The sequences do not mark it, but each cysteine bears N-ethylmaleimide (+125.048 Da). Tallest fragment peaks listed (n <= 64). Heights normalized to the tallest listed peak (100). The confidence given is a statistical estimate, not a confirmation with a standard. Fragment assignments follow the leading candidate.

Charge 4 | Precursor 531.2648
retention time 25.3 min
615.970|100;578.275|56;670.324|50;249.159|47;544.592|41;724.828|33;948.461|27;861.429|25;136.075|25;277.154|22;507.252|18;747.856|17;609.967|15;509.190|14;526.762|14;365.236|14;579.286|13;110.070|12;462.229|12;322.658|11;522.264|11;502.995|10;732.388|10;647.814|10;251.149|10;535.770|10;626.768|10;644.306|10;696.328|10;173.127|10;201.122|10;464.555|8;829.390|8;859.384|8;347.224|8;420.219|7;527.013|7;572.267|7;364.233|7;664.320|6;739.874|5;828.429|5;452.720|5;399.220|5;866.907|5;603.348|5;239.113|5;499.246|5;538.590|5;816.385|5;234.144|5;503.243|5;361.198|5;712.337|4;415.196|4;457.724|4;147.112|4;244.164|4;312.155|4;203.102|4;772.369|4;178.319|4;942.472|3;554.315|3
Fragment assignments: {"420.219": "y4", "507.252": "y5 +S", "644.306": "y6 +H", "322.658": "y6++", "772.369": "y7 +Q", "829.390": "y8 +G", "415.196": "y8++", "942.472": "y9 +L", "535.770": "y11++ +GA", "579.286": "y12++ +S", "647.814": "y13++ +H", "712.337": "y14++ +E", "747.856": "y15++ +A", "816.385": "y16++ +H", "544.592": "y16+++", "866.907": "y17++ +T", "578.275": "y17+++", "615.970": "y18+++ +I", "462.229": "y18++++", "670.324": "y19+++ +Y", "502.995": "y19++++", "277.154": "b2 +LY", "828.429": "b7", "526.762": "b9++ +HS", "739.874": "b14++", "249.159": "a2", "527.013": "precursor-NH3++++", "239.113": "int TH", "110.070": "immonium H", "136.075": "immonium Y", "503.243": "y19++++ isotope"}
First choice: LYITHAEHSGALGQHSASSR
Probability correct: 0.99
Could also be: none in contention
Modifications: none
Elemental formula: C90H140N30O30
Monoisotopic mass: 2121.0352 Da
Error: -2.4 ppm
Intensity explained: 64%
Bonds covered: 15 of 19
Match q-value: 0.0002

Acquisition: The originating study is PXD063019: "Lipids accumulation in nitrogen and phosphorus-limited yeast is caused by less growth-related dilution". The study's record names Yarrowia lipolytica and Rhodotorula toruloides. Experimental condition: strain: IFO0880; material: cells; method: label-free data-dependent acquisition, Orbitrap Fusion Lumos. The enzyme used for digestion was trypsin. For these spectra the fragmentation method was HCD.